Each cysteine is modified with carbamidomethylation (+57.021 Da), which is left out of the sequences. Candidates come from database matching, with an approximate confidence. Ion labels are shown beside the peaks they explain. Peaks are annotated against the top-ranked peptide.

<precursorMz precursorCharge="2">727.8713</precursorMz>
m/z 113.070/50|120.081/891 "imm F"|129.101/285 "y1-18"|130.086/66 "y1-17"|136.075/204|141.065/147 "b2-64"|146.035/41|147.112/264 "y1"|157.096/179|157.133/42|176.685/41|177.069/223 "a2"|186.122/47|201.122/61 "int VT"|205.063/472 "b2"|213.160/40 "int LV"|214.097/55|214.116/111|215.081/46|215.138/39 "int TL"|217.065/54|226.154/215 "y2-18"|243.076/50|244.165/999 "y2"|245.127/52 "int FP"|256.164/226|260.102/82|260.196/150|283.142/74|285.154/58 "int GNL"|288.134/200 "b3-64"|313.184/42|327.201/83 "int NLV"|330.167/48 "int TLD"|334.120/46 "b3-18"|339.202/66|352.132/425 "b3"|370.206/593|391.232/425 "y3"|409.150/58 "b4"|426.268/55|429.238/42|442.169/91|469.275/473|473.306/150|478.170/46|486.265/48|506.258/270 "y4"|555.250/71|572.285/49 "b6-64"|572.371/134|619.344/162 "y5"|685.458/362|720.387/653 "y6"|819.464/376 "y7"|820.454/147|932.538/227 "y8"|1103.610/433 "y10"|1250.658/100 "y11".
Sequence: M(ox)GFGNLVTLDFPK
Probability: 0.99
Molecular formula: C67H103N15O19S
Calculated monoisotopic mass: 1453.7275 Da
Residues the ladder does not order: M1-G2

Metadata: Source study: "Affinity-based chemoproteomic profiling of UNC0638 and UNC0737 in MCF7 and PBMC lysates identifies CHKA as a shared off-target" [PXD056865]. The sample originates from Homo sapiens. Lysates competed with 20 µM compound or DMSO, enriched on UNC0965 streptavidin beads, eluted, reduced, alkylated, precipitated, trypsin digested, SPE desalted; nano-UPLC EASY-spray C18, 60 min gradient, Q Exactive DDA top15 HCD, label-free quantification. Recorded for this sample: strain: peripheral blood mononuclear cells; material: whole cell lysate; extract: affinity pull-down on immobilised UNC0965 (biotinylated UNC0638). enzyme=trypsin. What were the spectra measured on? Q Exactive. The software merged each recognised isotope cluster into one peak at charge 1.